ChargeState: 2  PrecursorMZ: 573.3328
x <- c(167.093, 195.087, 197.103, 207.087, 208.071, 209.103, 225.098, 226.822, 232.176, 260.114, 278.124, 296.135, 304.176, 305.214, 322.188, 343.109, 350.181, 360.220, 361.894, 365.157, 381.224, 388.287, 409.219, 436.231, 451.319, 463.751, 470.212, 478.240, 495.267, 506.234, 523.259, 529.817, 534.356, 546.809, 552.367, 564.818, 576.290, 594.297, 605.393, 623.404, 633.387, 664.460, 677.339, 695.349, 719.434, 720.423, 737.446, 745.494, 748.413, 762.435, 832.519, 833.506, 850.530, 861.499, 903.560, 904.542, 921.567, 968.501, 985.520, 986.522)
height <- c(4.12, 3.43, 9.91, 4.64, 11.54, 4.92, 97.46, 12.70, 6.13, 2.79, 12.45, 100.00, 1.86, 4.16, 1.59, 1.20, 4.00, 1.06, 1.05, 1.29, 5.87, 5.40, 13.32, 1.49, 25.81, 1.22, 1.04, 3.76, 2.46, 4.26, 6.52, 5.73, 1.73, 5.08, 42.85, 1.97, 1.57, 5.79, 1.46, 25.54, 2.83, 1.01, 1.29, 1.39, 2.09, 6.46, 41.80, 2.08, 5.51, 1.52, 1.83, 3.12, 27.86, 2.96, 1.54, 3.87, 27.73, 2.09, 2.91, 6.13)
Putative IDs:
1) SHALNATK(tmtpro), probability 0.99
Elemental formula: C43[13C]7H85N13[15N]2O15
Mass error: -1.3 ppm
Bonds covered: 7 of 7
Stretches of unproven order: none
What each peak is: 451.319 is y1 | 552.367 is y2 | 623.404 is y3 | 737.446 is y4 | 850.530 is y5 | 921.567 is y6 | 529.817 is y7++ | 225.098 is b2 | 296.135 is b3 | 409.219 is b4 | 523.259 is b5 | 594.297 is b6 | 695.349 is b7 | 534.356 is y2-H2O | 605.393 is y3-H2O | 719.434 is y4-H2O | 720.423 is y4-NH3 | 360.220 is y4-H2O++ | 832.519 is y5-H2O | 833.506 is y5-NH3 | 903.560 is y6-H2O | 904.542 is y6-NH3 | 207.087 is b2-H2O | 278.124 is b3-H2O | 506.234 is b5-NH3 | 576.290 is b6-H2O | 677.339 is b7-H2O | 197.103 is a2 | 381.224 is a4 | 495.267 is a5 | 564.818 is precursor-NH3++ | 209.103 is internal HA | 322.188 is internal HAL | 436.231 is internal HALN | 305.214 is cleaved tag

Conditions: The proteins were cleaved with trypsin. These spectra were measured on Orbitrap Fusion Lumos.